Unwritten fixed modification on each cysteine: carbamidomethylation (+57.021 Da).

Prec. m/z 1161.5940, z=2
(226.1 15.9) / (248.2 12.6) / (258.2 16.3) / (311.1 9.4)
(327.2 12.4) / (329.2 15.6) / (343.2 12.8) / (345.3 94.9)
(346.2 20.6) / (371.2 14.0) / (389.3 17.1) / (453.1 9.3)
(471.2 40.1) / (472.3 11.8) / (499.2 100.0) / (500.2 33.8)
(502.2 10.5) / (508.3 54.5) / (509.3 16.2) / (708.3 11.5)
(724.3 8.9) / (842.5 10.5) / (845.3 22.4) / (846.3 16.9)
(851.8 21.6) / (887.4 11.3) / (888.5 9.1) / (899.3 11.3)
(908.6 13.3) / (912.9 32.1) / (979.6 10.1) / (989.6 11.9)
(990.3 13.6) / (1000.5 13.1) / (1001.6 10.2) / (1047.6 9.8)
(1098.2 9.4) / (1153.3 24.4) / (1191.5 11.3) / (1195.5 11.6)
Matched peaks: y2+ +TK = 248.2 | y3+ +P = 345.3 | y4+ +Y = 508.3 | y6+ +SI = 708.3 | y9+ +SDH = 1047.6 | y15++ = 912.9 | b3+ +KAE = 329.2 | b5+ +GL = 499.2 | b7+ +PQ = 724.3 | b8+ +Y = 887.4 | b9+ +I = 1000.5 | b17++ = 989.6 | y3-H2O+ = 327.2 | b3-H2O+ = 311.1 | b5+ iso1 = 500.2 | y4+ iso1 = 509.3 | b9+ iso1 = 1001.6
Peptide matches:
#1 KAEGLPQYIQFSDHSIYPTK (confidence 99%)
Modifications: none; Precursor mass error: +1.8 ppm; Protein: Probable metal-binding protein YrpE (yrpE, O05410); Residues: 190-209; Species: Bacillus subtilis; Precursor neutral mass: 2321.173 Da; Residues whose order the peaks leave open: K1-E3, G4-L5, P6-Q7, Q10-F11, S12-H14, S15-I16, T19-K20

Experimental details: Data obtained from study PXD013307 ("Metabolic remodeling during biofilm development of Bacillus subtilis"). Species of origin: Bacillus subtilis subsp. subtilis NCIB 3610 = ATCC 6051 = DSM 10. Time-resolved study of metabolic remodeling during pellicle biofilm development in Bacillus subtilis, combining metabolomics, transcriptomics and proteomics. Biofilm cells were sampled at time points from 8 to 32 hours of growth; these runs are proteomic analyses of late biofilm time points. Experimental condition: strain: NCIB 3610; material: pellicle biofilm cells; time: 32 h. Protein digestion was performed with trypsin. Ion dissociation was performed by HCD. Fragment m/z values are accurate only to about 0.5.